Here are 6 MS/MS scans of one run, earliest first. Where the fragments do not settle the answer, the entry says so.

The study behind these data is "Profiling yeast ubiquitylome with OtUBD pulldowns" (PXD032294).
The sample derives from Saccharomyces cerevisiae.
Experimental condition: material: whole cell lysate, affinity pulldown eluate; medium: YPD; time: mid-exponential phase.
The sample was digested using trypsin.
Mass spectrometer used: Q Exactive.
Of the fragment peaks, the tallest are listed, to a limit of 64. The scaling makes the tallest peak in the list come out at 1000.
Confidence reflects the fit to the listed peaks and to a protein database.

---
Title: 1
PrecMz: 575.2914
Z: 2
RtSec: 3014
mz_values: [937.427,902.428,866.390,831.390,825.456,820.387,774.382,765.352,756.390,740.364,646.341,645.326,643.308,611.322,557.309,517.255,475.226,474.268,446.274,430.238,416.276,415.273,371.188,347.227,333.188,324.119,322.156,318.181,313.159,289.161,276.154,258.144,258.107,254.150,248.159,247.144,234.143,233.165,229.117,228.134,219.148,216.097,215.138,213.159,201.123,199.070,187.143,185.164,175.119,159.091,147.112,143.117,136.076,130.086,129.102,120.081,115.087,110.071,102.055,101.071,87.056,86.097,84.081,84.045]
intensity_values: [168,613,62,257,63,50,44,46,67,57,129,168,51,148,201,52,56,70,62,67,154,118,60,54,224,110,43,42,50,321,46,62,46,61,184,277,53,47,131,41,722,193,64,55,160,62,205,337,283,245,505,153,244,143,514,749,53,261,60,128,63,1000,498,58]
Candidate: FVAGEAVADNR selected as M+1
Match confidence: 0.99
Monoisotopic mass: 1147.5622 Da
Intensity explained: 34%
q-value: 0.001
Matched peaks: [(175.119, "y1"), (289.161, "y2"), (475.226, "y4"), (645.326, "y6"), (774.382, "y7"), (831.390, "y8"), (902.428, "y9"), (247.144, "b2"), (318.181, "b3"), (219.148, "a2"), (228.134, "VAG internal"), (258.107, "AGE internal"), (84.045, "Imm-E-H2O"), (87.056, "Imm-N"), (102.055, "Imm-E"), (120.081, "Imm-F")]

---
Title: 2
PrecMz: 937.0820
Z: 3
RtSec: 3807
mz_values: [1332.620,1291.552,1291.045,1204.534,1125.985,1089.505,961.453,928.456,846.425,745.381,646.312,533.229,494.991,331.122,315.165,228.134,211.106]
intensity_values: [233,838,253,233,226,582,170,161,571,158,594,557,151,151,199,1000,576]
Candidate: VQSDQGTEDQQMEKDQDTVINEDR selected as M+1
Match confidence: 0.90
Monoisotopic mass: 2807.2152 Da
Intensity explained: 95%
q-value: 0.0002
Matched peaks: [(533.229, "y4"), (646.312, "y5"), (745.381, "y6"), (846.425, "y7"), (961.453, "y8"), (1089.505, "y9"), (1204.534, "y10"), (1332.620, "y11"), (1125.985, "y19++"), (1291.045, "y22++"), (228.134, "b2"), (315.165, "b3"), (211.106, "b2-NH3"), (331.122, "QSD internal"), (1291.552, "y22++ isotope")]

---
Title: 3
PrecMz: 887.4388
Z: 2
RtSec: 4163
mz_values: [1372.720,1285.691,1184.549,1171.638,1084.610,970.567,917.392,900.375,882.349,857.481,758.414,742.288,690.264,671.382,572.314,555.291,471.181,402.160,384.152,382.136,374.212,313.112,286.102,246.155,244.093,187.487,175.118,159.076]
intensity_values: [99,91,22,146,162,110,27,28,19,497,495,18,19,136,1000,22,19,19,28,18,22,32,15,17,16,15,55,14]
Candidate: ASN[Deamidated]GASNSNIVSVPTGAAR
Match confidence: 0.95
Monoisotopic mass: 1772.8653 Da
Intensity explained: 97%
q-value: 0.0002
Matched peaks: [(175.118, "y1"), (246.155, "y2"), (374.212, "y4"), (572.314, "y6"), (671.382, "y7"), (758.414, "y8"), (857.481, "y9"), (970.567, "y10"), (1084.610, "y11"), (1171.638, "y12"), (1285.691, "y13"), (1372.720, "y14"), (159.076, "b2"), (402.160, "b5"), (690.264, "b8"), (917.392, "b10"), (555.291, "y6-NH3"), (313.112, "b4-H2O"), (384.152, "b5-H2O"), (471.181, "b6-H2O"), (900.375, "b10-NH3"), (1184.549, "b13-H2O"), (244.093, "N[Deamidated]GA internal")]

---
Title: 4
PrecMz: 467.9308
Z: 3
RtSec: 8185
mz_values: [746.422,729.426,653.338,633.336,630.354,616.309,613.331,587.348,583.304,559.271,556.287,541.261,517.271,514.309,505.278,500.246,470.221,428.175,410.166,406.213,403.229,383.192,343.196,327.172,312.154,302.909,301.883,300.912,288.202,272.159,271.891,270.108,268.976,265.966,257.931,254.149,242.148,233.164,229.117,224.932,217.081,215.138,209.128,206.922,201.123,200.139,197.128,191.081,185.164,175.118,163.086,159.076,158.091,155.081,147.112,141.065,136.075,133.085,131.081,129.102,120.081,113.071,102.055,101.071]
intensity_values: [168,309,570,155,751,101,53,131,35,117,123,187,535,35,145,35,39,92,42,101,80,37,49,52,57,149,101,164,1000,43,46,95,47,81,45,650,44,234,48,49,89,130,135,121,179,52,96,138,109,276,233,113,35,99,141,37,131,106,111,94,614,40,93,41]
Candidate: ASEISALVLNDLR selected as M+1
Match confidence: 0.99
Monoisotopic mass: 1399.7671 Da
Intensity explained: 46%
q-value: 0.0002
Matched peaks: [(175.118, "y1"), (288.202, "y2"), (403.229, "y3"), (517.271, "y4"), (630.354, "y5"), (729.426, "y6"), (159.076, "b2"), (559.271, "b6"), (158.091, "y1-NH3"), (500.246, "y4-NH3"), (613.331, "y5-NH3"), (141.065, "b2-H2O"), (270.108, "b3-H2O"), (383.192, "b4-H2O"), (470.221, "b5-H2O"), (541.261, "b6-H2O"), (131.081, "a2"), (254.149, "ISA-H2O internal"), (272.159, "ISA internal"), (102.055, "Imm-E")]

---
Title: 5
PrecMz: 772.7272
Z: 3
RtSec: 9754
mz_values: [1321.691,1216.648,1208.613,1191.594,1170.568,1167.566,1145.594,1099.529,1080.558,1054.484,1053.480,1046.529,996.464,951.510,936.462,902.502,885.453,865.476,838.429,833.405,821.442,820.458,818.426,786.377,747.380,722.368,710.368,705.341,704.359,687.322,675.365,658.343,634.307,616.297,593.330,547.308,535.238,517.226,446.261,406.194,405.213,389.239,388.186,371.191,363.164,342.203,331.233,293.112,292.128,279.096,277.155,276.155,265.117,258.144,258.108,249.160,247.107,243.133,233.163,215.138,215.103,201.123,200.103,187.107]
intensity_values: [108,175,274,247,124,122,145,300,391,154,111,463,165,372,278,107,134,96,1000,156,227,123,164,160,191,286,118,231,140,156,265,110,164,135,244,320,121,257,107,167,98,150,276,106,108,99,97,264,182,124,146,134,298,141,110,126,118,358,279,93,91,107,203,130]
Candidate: FIVSHYALDVAYDVEGFIEK selected as M+1
Match confidence: 0.99
Monoisotopic mass: 2314.1522 Da
Intensity explained: 30%
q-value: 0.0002
Matched peaks: [(276.155, "y2"), (389.239, "y3"), (593.330, "y5"), (722.368, "y6"), (821.442, "y7"), (936.462, "y8"), (1099.529, "y9"), (1170.568, "y10"), (747.380, "b6"), (818.426, "b7"), (1046.529, "b9"), (1145.594, "b10"), (1216.648, "b11"), (258.144, "y2-H2O"), (704.359, "y6-H2O"), (705.341, "y6-NH3"), (233.163, "a2")]

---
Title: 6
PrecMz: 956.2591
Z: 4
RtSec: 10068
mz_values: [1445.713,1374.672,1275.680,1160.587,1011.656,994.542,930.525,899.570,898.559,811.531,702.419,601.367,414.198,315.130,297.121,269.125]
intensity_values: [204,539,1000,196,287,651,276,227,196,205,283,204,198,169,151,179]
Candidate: ENAVLYKPTFLANQITLALM[Oxidation]QGLDTEDLTNQLVK selected as M+1
Match confidence: 0.60
Next best: other (confidence 0.40)
Matched peaks: [(601.367, "y5"), (702.419, "y6"), (930.525, "y8"), (315.130, "b3"), (414.198, "b4"), (994.542, "b18++"), (297.121, "b3-H2O")]